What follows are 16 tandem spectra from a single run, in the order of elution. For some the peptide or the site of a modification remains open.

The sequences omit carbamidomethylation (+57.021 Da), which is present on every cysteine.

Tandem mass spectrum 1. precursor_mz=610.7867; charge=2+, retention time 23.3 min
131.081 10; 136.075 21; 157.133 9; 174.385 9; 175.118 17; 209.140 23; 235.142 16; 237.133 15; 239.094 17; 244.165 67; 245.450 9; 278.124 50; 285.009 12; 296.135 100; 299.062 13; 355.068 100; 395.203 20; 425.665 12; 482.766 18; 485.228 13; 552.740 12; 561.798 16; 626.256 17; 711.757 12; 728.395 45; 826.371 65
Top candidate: SAHVTVSGGT[+79.9663]PK
Confidence: low, 60%
Other possibilities: SAHVTVS[+79.9663]GGTPK - very low, 25%; none of these - very low, 15%
These differ only in where the modification sits.
Annotated peaks (top candidate): 244.165 y2+, 626.256 y6+, 826.371 y8+, 296.135 b3+, 395.203 b4+, 728.395 y8-H3PO4+, 482.766 y10-H3PO4++, 278.124 b3-H2O+, 131.081 a2+, 561.798 precursor-H3PO4++, 209.140 internal-HV-CO, 237.133 internal-HV

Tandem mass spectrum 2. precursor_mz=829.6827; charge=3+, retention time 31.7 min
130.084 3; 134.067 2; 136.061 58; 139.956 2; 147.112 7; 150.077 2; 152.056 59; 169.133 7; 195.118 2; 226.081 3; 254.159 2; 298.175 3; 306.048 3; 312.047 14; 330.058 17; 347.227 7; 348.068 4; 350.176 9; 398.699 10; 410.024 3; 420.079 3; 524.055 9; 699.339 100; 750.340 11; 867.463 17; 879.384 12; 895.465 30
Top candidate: RPTETNPVTSNS[+79.9663]DEECNETVK
Confidence: low, 40%
Other possibilities: RPTETNPVTS[+79.9663]NSDEECNETVK - very low, 35%; RPTETNPVT[+79.9663]SNSDEECNETVK - very low, 15%
These differ only in where the modification sits.
Annotated peaks (top candidate): 147.112 y1+, 347.227 y3+, 750.340 y6+, 879.384 y7+, 254.159 b2+, 699.339 b6+, 350.176 b6++, 398.699 b7++, 895.465 b8+, 130.084 y1-NH3+, 867.463 a8+, 298.175 internal-PVT

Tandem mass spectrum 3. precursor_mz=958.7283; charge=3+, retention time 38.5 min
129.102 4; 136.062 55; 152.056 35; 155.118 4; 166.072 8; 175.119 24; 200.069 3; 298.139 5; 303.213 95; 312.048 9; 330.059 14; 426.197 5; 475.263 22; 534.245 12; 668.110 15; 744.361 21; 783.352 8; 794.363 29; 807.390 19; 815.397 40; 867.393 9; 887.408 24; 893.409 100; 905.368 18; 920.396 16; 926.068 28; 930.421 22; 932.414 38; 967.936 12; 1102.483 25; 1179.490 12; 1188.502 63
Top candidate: SLDGAEFS[+79.9663]RPASVS[+79.9663]ENHDAGPDGDKR
Confidence: very low, 30%
Other possibilities: SLDGAEFS[+79.9663]RPAS[+79.9663]VSENHDAGPDGDKR - very low, 30%; S[+79.9663]LDGAEFSRPAS[+79.9663]VSENHDAGPDGDKR - very low, 15%; S[+79.9663]LDGAEFSRPASVS[+79.9663]ENHDAGPDGDKR - very low, 15%
These differ only in where the modification sits.
Annotated peaks (top candidate): 175.119 y1+, 303.213 y2+, 475.263 y4+, 744.361 y7+, 815.397 y8+, 930.421 y9+, 534.245 y10++, 783.352 y15-H3PO4++, 867.393 y17-H3PO4++, 1102.483 y20-H3PO4++, 298.139 b3-H2O+, 426.197 b5-H2O+, 926.068 precursor-H3PO4+++

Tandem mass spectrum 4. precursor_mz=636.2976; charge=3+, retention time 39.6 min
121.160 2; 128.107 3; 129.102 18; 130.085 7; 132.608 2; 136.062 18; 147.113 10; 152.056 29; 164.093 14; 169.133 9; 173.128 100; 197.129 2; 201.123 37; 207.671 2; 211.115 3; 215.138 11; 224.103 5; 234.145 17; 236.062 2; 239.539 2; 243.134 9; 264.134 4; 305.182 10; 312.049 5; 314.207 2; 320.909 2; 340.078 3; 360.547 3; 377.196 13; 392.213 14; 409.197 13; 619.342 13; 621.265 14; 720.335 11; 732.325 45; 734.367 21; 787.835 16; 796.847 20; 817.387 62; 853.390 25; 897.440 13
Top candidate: VTRS[+79.9663]PPETAAPVEDMAR
Confidence: low, 45%
Other possibilities: VTRSPPET[+79.9663]AAPVEDMAR - low, 40%; none of these - very low, 15%
These differ only in where the modification sits.
Annotated peaks (top candidate): 377.196 y3+, 720.335 y6+, 817.387 y7+, 409.197 y7++, 201.123 b2+, 173.128 a2+, 169.133 internal-PV-CO, 197.129 internal-PV

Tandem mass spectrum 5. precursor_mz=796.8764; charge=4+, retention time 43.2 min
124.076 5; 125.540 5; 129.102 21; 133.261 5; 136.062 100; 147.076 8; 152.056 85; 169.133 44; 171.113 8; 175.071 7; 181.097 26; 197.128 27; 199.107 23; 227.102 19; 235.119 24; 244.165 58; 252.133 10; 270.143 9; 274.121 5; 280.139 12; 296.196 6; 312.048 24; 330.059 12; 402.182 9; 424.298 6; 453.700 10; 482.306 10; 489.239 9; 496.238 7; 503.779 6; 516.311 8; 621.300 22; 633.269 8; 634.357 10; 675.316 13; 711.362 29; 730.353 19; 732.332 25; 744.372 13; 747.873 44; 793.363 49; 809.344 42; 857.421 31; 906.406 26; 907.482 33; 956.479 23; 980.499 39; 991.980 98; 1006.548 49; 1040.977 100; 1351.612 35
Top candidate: SSVKT[+79.9663]PEPVVPTAPEPHPTTSTDQPVT[+79.9663]PK
Confidence: medium, 80%
Other possibilities: S[+79.9663]SVKTPEPVVPTAPEPHPTTSTDQPVT[+79.9663]PK - very low, 5%; SS[+79.9663]VKTPEPVVPTAPEPHPTTSTDQPVT[+79.9663]PK - very low, 5%
These differ only in where the modification sits.
Annotated peaks (top candidate): 244.165 y2+, 621.300 y5+, 1351.612 y12+, 793.363 y14++, 1040.977 y19++, 175.071 b2+, 809.344 b7+, 453.700 b8++, 129.102 y1-H2O+, 732.332 y6-NH3+, 744.372 y14-H3PO4++, 857.421 y16-H3PO4++, 711.362 b7-H3PO4+, 907.482 b9-H3PO4+, 1006.548 b10-H3PO4+, 503.779 b10-H3PO4++, 147.076 a2+, 169.133 internal-PV-CO, 171.113 internal-PT-CO, 181.097 internal-PT-H2O, 197.128 internal-PV, 199.107 internal-PT, 227.102 internal-PE, 235.119 internal-PH, 252.133 internal-PTA-H2O, 270.143 internal-PTA, 296.196 internal-PVV, 496.238 internal-PTAPE

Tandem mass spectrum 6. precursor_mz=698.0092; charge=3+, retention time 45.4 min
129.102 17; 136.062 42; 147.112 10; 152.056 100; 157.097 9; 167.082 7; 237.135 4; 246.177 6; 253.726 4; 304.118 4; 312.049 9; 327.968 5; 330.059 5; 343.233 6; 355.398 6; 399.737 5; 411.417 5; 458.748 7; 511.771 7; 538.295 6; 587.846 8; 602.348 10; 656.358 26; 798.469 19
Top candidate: S[+79.9663]PSGPVKSPPLS[+79.9663]PVGTTPVK
Confidence: low, 60%
Other possibilities: SPSGPVKS[+79.9663]PPLS[+79.9663]PVGTTPVK - very low, 15%; S[+79.9663]PSGPVKS[+79.9663]PPLSPVGTTPVK - very low, 10%; none of these - very low, 15%
These differ only in where the modification sits.
Annotated peaks (top candidate): 147.112 y1+, 246.177 y2+, 343.233 y3+, 602.348 y6+, 798.469 y8+, 399.737 y8++, 129.102 y1-H2O+, 587.846 y12-H3PO4++, 167.082 b2-H3PO4+, 458.748 b10-H3PO4++

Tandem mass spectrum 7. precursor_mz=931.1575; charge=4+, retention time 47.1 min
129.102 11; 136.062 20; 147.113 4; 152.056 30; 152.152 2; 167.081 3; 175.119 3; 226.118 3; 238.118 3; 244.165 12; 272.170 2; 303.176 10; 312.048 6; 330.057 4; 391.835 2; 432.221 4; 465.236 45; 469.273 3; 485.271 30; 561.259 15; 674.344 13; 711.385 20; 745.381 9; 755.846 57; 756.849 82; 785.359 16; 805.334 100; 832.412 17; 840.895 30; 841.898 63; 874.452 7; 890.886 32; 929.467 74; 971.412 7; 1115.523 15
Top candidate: KS[+79.9663]ATVKPGAVGAGEFVS[+79.9663]PCESGDNTGEPSALEEQR
Confidence: very low, 35%
Other possibilities: KSAT[+79.9663]VKPGAVGAGEFVS[+79.9663]PCESGDNTGEPSALEEQR - very low, 15%; KSATVKPGAVGAGEFVS[+79.9663]PCES[+79.9663]GDNTGEPSALEEQR - very low, 10%; KSATVKPGAVGAGEFVS[+79.9663]PCESGDNT[+79.9663]GEPSALEEQR - very low, 10%; none of these - very low, 30%
These differ only in where the modification sits.
Annotated peaks (top candidate): 175.119 y1+, 303.176 y2+, 432.221 y3+, 561.259 y4+, 674.344 y5+, 745.381 y6+, 832.412 y7+, 929.467 y8+, 465.236 y8++, 1115.523 y10+, 469.273 b5-H3PO4+, 226.118 internal-PGA

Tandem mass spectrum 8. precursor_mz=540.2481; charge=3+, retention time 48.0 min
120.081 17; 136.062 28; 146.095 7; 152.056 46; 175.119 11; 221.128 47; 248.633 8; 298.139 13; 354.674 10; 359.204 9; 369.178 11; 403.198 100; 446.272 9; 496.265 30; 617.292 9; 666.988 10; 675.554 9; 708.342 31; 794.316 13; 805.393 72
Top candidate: TFS[+79.9663]LDAVPPDHSPR
Confidence: low, 45%
Other possibilities: T[+79.9663]FSLDAVPPDHSPR - low, 40%
These differ only in where the modification sits.
Annotated peaks (top candidate): 175.119 y1+, 359.204 y3+, 496.265 y4+, 248.633 y4++, 708.342 y6+, 354.674 y6++, 805.393 y7+, 403.198 y7++, 617.292 b6-H3PO4+, 221.128 a2+, 120.081 immonium F

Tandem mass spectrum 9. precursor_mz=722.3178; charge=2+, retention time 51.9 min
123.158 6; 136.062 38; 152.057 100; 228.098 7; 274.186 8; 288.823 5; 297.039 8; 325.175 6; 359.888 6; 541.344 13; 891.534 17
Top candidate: TGS[+79.9663]EPALS[+79.9663]PAVVR
Confidence: medium, 70%
Other possibilities: T[+79.9663]GSEPALS[+79.9663]PAVVR - very low, 20%
These differ only in where the modification sits.
Annotated peaks (top candidate): 274.186 y2+, 541.344 y5+, 891.534 y9-H3PO4+, 228.098 b3-H3PO4+

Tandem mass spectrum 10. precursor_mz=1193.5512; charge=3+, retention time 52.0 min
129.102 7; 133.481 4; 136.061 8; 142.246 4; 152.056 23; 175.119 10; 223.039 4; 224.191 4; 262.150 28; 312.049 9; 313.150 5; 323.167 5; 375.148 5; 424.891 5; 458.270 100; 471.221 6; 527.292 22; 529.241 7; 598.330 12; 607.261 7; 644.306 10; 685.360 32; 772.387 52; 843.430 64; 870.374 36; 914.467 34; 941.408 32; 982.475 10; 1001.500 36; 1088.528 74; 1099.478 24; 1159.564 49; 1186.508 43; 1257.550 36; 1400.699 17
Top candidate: INKTS[+79.9663]PVTASDPAGPSYAAATLQASSAASSAS[+79.9663]PVSR
Confidence: low, 45%
Other possibilities: INKTSPVTAS[+79.9663]DPAGPSYAAATLQASSAASSAS[+79.9663]PVSR - very low, 20%; INKT[+79.9663]SPVTASDPAGPSYAAATLQASSAASSAS[+79.9663]PVSR - very low, 5%; INKTSPVT[+79.9663]ASDPAGPSYAAATLQASSAASSAS[+79.9663]PVSR - very low, 5%; none of these - very low, 25%
These differ only in where the modification sits.
Annotated peaks (top candidate): 175.119 y1+, 262.150 y2+, 458.270 y4+, 870.374 y8+, 941.408 y9+, 1099.478 y11+, 1186.508 y12+, 1257.550 y13+, 527.292 y5-H3PO4+, 607.261 y5-H2O+, 598.330 y6-H3PO4+, 685.360 y7-H3PO4+, 772.387 y8-H3PO4+, 843.430 y9-H3PO4+, 914.467 y10-H3PO4+, 1001.500 y11-H3PO4+, 1088.528 y12-H3PO4+, 1159.564 y13-H3PO4+, 1400.699 y15-H3PO4+, 313.150 internal-AGPS, 375.148 internal-TASD

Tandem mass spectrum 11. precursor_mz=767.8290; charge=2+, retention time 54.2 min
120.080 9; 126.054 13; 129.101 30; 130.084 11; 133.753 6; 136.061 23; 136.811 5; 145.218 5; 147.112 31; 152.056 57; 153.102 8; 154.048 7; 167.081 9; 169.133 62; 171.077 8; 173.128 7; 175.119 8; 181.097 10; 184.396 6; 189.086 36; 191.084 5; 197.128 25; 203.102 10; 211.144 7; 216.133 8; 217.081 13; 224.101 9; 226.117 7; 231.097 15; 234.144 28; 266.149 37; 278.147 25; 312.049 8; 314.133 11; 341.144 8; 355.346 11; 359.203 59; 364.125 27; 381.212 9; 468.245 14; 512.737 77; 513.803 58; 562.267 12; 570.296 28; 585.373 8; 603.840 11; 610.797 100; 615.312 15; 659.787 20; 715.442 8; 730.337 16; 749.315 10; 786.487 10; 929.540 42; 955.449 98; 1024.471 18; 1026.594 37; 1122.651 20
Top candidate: SEPVS[+79.9663]PQDFSFSK
Confidence: high, 99%
Precursor error: +3.0 ppm; Backbone bonds with an ion: 9 of 12; Order taken from the database: S1-E2, V4-S5, P6-Q7
Annotated peaks: 147.112 y1+, 234.144 y2+, 381.212 y3+, 468.245 y4+, 615.312 y5+, 730.337 y6+, 955.449 y8+, 659.787 y11++, 217.081 b2+, 314.133 b3+, 129.101 y1-H2O+, 130.084 y1-NH3+, 216.133 y2-H2O+, 1024.471 y9-H3PO4+, 512.737 y9-H3PO4++, 562.267 y10-H3PO4++, 610.797 y11-H3PO4++, 189.086 a2+, 169.133 internal-PV-CO, 197.128 internal-PV, 226.117 internal-PQ, 341.144 internal-PQD, 364.125 internal-PVS[+79.9663], 120.080 immonium F

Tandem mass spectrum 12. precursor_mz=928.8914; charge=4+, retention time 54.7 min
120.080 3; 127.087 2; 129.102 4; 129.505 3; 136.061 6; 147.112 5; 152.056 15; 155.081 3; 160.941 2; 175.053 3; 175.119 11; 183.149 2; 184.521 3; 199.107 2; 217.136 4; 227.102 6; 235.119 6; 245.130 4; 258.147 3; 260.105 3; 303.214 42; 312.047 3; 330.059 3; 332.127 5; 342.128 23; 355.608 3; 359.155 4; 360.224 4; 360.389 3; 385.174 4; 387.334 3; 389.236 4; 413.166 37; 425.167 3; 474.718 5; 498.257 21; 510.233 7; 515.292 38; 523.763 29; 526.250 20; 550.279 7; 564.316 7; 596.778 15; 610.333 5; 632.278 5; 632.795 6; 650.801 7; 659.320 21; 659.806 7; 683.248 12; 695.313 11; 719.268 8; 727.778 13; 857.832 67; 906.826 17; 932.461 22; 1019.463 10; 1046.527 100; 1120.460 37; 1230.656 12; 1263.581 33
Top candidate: NTM[+15.9949]LSLCLENAELKEQM[+15.9949]GEAMS[+79.9663]DGWEIEEDK
Confidence: very low, 30%
Other possibilities: NTM[+15.9949]LS[+79.9663]LCLENAELKEQM[+15.9949]GEAMSDGWEIEEDK - very low, 10%; NTM[+15.9949]LSLCLENAELKEQMGEAM[+15.9949]S[+79.9663]DGWEIEEDK - very low, 10%; NT[+79.9663]M[+15.9949]LSLCLENAELKEQM[+15.9949]GEAMSDGWEIEEDK - very low, 5%; none of these - low, 45%
These differ only in where the modification sits.
Annotated peaks (top candidate): 147.112 y1+, 474.718 y7++, 1019.463 b17++, 129.102 y1-H2O+

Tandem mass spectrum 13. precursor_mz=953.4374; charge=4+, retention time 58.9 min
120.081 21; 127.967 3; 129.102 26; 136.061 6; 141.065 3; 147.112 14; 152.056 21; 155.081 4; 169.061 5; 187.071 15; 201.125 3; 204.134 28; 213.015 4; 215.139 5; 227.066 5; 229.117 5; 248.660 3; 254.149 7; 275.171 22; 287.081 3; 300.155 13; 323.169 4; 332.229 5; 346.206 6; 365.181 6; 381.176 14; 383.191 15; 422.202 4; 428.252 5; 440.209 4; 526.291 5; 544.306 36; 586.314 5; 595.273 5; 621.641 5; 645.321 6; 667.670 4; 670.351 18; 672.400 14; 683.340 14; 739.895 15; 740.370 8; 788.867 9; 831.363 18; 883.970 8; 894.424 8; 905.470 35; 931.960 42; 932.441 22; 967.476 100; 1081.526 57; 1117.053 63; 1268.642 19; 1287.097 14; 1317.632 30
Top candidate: KEGITGPPADSSKPIGPDDAIDALSSDFTCGS[+79.9663]PTAAGK
Confidence: fairly high, 85%
Other possibilities: none of these - very low, 15%
Precursor error: -3.6 ppm; Backbone bonds with an ion: 13 of 37; Order taken from the database: K1-I4, T5-G6, P7-K13, P14-I15, G16-D19, I21-D22, L24-S32, P33-T34
Annotated peaks: 147.112 y1+, 204.134 y2+, 275.171 y3+, 346.206 y4+, 544.306 y6+, 428.252 b4+, 586.314 b6+, 1268.642 b13+, 739.895 b15++, 931.960 b19++, 621.641 b19+++, 967.476 b20++, 645.321 b20+++, 1081.526 b22++, 1117.053 b23++, 129.102 y1-H2O+, 526.291 y6-H2O+, 670.351 y8-H3PO4+, 1287.097 y26-H3PO4++, 155.081 internal-GP, 169.061 internal-EG-H2O, 187.071 internal-EG, 215.139 internal-IT, 229.117 internal-ID, 300.155 internal-EGI, 323.169 internal-GPPA, 381.176 internal-PPAD, 383.191 internal-IGPD, 595.273 internal-PIGPDD, 120.081 immonium F

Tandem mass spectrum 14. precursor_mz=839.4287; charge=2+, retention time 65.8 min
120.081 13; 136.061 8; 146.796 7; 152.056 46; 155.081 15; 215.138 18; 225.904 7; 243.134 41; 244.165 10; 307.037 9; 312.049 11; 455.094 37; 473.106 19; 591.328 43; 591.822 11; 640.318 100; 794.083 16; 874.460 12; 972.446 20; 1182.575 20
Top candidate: ELVGPPLAETVFT[+79.9663]PK
Confidence: medium, 75%
Other possibilities: ELVGPPLAET[+79.9663]VFTPK - very low, 15%
These differ only in where the modification sits.
Annotated peaks (top candidate): 244.165 y2+, 972.446 y8+, 1182.575 y10+, 640.318 y11++, 243.134 b2+, 874.460 y8-H3PO4+, 591.328 y11-H3PO4++, 215.138 a2+, 155.081 internal-GP, 120.081 immonium F

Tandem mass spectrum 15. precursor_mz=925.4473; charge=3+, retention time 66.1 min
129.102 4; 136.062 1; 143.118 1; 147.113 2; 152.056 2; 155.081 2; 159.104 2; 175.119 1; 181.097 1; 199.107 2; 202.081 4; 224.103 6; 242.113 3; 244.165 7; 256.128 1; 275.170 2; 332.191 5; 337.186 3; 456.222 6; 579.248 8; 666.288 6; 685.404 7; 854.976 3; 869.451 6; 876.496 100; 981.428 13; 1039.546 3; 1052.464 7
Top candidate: AVPTWASVQVVDDPGSLASVESPGT[+79.9663]PK
Confidence: medium, 75%
Other possibilities: AVPTWASVQVVDDPGSLASVES[+79.9663]PGTPK - very low, 15%
These differ only in where the modification sits.
Annotated peaks (top candidate): 147.113 y1+, 244.165 y2+, 579.248 y5+, 666.288 y6+, 981.428 y9+, 1052.464 y10+, 1039.546 b10+, 129.102 y1-H2O+, 143.118 a2+, 224.103 internal-PGS-H2O, 242.113 internal-PGS, 456.222 internal-PTWA

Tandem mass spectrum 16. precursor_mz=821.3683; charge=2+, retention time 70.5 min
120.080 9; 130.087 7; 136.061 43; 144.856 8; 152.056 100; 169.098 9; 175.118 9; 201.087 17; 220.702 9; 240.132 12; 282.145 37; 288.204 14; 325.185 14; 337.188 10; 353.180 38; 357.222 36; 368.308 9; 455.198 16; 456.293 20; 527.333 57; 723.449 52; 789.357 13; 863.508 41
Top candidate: [-17.0265]-QGLAETAS[+79.9663]PVAVS[+79.9663]LR
Confidence: medium, 80%
Other possibilities: [-17.0265]-QGLAET[+79.9663]ASPVAVS[+79.9663]LR - very low, 15%
These differ only in where the modification sits.
Annotated peaks (top candidate): 175.118 y1+, 288.204 y2+, 455.198 y3+, 282.145 b3+, 353.180 b4+, 357.222 y3-H3PO4+, 456.293 y4-H3PO4+, 527.333 y5-H3PO4+, 723.449 y7-H3PO4+, 325.185 a4+, 201.087 internal-AE

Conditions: Source organism: Homo sapiens. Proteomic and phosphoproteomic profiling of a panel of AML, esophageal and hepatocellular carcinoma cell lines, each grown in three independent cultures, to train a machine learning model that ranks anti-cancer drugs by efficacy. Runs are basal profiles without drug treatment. The sample: material: cancer cell line. The protease used was trypsin. Measurements were performed with Q Exactive Plus as the instrument.